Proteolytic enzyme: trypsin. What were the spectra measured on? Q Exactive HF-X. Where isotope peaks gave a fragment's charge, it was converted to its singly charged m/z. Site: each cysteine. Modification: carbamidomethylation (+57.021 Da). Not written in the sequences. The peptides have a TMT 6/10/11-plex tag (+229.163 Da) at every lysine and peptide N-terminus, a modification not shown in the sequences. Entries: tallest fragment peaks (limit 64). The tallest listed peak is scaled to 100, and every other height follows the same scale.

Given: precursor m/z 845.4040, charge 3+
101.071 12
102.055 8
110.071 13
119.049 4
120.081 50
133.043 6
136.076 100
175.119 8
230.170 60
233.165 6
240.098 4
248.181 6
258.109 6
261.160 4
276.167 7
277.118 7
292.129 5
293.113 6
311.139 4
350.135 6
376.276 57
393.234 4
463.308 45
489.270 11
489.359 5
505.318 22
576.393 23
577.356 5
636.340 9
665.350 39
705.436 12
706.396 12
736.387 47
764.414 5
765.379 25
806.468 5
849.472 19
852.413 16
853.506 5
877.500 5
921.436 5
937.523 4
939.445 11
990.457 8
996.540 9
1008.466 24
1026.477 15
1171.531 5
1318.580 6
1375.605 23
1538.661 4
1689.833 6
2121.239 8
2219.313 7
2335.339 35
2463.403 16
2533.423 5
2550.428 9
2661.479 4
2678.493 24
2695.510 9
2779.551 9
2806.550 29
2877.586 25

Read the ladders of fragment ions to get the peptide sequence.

Given a precursor m/z of 845.4040 and a charge of 3+, the neutral mass equals 2533.190 Da.

y ions: C-terminus first, starting mass water plus a proton (19.018):
y1 376.276: +357.258 = K(+229.16)
y2 505.318: +129.042 = E
y3 665.350: +160.032 = C(+57.02)
y4 736.387: +71.037 = A
y5 849.472: +113.085 = L/I
y6 996.540: +147.068 = F
Final y -> MH+: 1537.66 = a gap that this step does not resolve

b series, read from the N-terminus, beginning at a proton (1.007):
b2 489.270: +488.263 = a gap consistent with C(+57.02) + V, or M + Q, after taking off the terminal +229.16
b3 636.340: +147.070 = F
b4 765.379: +129.039 = E
b5 852.413: +87.034 = S
b6 939.445: +87.032 = S
b7 1026.477: +87.032 = S
b9 1318.580: +292.103 = a gap consistent with E + Y
b10 1375.605: +57.025 = G
b11 1538.661: +163.056 = Y

Combined: {488.263}FESSS{292.103}GYFLACEK. These steps give only the mass of each gap. Mass does not tell L from I, so L stands for either.

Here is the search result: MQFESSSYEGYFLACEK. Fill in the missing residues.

488.263 = [TMT6plex]-MQ (calculated 488.262)
292.103 = YE (calculated 292.106)
The whole peptide comes to 2533.191 Da, against 2533.190 measured.

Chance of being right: 99%
Fragment assignments: 101.071 -> imm Q | 102.055 -> imm E | 120.081 -> imm F | 133.043 -> imm C(cam) | 136.076 -> imm Y | 230.170 -> whole tag | 233.165 -> internal FL-CO | 261.160 -> internal FL | 277.118 -> internal FE | 293.113 -> internal YE | 311.139 -> internal YF | 350.135 -> internal YEG | 376.276 -> y1 | 489.270 -> b2 | 505.318 -> y2 | 636.340 -> b3 | 665.350 -> y3 | 736.387 -> y4 | 765.379 -> b4 | 849.472 -> y5 | 852.413 -> b5 | 921.436 -> b6-H2O | 939.445 -> b6 | 996.540 -> y6 | 1008.466 -> b7-H2O | 1026.477 -> b7 | 1171.531 -> b8-H2O | 1318.580 -> b9 | 1375.605 -> b10 | 1538.661 -> b11